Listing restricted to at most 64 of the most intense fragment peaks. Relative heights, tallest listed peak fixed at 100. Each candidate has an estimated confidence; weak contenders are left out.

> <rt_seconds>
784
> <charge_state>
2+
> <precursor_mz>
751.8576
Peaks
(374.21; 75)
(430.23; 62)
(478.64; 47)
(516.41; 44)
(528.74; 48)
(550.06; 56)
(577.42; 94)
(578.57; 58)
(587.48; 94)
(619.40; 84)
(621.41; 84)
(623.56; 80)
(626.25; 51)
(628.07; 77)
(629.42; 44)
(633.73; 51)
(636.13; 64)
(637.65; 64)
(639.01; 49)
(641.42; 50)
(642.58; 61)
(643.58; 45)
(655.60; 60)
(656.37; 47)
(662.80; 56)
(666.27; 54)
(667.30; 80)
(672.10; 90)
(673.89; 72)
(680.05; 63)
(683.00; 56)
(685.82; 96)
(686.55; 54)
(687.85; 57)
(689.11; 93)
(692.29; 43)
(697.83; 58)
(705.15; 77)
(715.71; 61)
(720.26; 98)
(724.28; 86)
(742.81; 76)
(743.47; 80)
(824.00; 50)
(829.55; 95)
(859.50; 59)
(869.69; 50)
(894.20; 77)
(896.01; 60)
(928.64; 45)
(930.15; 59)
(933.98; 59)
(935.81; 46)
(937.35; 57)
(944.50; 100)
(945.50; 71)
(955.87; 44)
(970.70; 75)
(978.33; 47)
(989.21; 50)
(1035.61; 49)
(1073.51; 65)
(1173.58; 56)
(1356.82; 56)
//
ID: EAETQDGRVSPGEK
Confidence: 90%
Mods: none; Molecular formula: C60H99N19O26; Error: -0.1 ppm; Explained intensity: 15%; Bond coverage: 4 of 13; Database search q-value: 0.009; From protein: Periaxin (Prx, O55103); Location: 1019-1032; Protein's organism: Mus musculus; Neutral mass: 1501.701 Da
Peak annotations: y9 (944.50), y8 (829.55), y11²⁺ (587.48), parent-H2O²⁺ (742.81), y9+i (945.50), b10 (1073.51), y4 (430.23), y11 (1173.58)

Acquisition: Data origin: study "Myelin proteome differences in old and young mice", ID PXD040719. Origin (species): Mus musculus. Sample details: strain: C57BL/6J; material: sciatic nerve myelin fraction (pooled nerves); extract: myelin isolated by sucrose gradient ultracentrifugation. Peptides were produced with trypsin as the protease. MS instrument: Orbitrap Fusion Lumos | fragmentation: HCD. Fragments were measured at unit resolution, so match them within 0.5 m/z.